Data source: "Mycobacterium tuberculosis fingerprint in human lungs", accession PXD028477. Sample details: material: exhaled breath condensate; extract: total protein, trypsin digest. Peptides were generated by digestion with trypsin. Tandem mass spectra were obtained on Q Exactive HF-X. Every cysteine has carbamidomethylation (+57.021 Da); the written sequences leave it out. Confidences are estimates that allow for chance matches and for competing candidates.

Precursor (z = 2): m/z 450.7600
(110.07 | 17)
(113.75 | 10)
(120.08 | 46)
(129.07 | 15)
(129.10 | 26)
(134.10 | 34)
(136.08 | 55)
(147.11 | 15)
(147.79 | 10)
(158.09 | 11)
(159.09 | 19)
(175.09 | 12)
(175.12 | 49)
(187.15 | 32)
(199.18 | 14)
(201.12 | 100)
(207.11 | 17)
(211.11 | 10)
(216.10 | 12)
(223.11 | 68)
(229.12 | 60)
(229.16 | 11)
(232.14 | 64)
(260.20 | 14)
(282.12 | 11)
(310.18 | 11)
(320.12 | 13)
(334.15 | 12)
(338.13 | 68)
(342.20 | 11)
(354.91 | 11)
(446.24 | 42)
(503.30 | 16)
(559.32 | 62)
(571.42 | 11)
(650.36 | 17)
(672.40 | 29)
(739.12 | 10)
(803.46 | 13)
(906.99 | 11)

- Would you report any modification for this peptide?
  No, there is none to report.

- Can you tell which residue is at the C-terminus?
  The residue is arginine (R).

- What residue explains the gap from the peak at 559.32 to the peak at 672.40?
  The distance between the peaks is 113.08, which fits the residue mass of leucine or isoleucine (L/I), 113.08.

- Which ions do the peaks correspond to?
  * 175.12 = y1 +R
* 232.14 = y2 +G
* 446.24 = y4 +VD
* 559.32 = y5 +I
* 672.40 = y6 +L
* 229.12 = b2 +DL
* 342.20 = b3 +L
* 158.09 = y1-17
* 211.11 = b2-18
* 201.12 = a2

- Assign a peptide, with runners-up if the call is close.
  DLLIVDGR - confident, 99%

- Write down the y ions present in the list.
  y1, y2, y4, y5 and y6.

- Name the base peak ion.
  For m/z 201.12, the assignment is a2: the first 2 residues (DL), charge 1+, minus CO.